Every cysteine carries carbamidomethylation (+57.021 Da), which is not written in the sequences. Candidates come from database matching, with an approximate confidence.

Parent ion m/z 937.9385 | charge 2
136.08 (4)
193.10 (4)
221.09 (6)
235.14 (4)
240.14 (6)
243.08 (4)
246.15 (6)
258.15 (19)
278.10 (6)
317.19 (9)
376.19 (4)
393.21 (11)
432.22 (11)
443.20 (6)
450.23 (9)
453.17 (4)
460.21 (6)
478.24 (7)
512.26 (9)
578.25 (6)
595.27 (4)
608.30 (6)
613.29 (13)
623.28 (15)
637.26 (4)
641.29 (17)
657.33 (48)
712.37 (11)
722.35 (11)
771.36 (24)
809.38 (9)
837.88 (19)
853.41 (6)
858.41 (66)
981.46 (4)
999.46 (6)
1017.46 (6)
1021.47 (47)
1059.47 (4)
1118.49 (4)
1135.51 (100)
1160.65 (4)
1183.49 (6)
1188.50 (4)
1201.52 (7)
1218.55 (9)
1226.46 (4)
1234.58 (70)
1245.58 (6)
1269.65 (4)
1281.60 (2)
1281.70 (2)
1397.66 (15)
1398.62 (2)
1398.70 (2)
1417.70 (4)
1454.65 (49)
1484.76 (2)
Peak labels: 136.08 imm Y | 221.09 int GY | 258.15 b3 | 317.19 y3 | 432.22 y4 | 623.28 b6-H2O | 641.29 b6 | 657.33 y6 | 722.35 b7-H2O | 771.36 y7 | 809.38 y14^2 | 837.88 y15^2 | 858.41 y8 | 999.46 b9-H2O | 1017.46 b9 | 1021.47 y9 | 1118.49 y10-NH3 | 1135.51 y10 | 1201.52 b11-NH3 | 1218.55 b11 | 1234.58 y11 | 1397.66 y12 | 1454.65 y13
Best candidate: SLGYGYVNYSNPQDAAR
Confidence in the match: confident
PTMs: none
Formula: C82H119N23O28
Error: +1.6 ppm
Share of listed intensity explained: 75%
Backbone bonds with an ion: 12 of 16
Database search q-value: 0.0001
Residues whose order the peaks leave open: S1-L2, P12-Q13, A15-R17

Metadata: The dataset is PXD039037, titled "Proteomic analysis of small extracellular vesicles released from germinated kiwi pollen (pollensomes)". organism=Actinidia chinensis. Digestion: trypsin. The peptides were measured on TripleTOF 6600.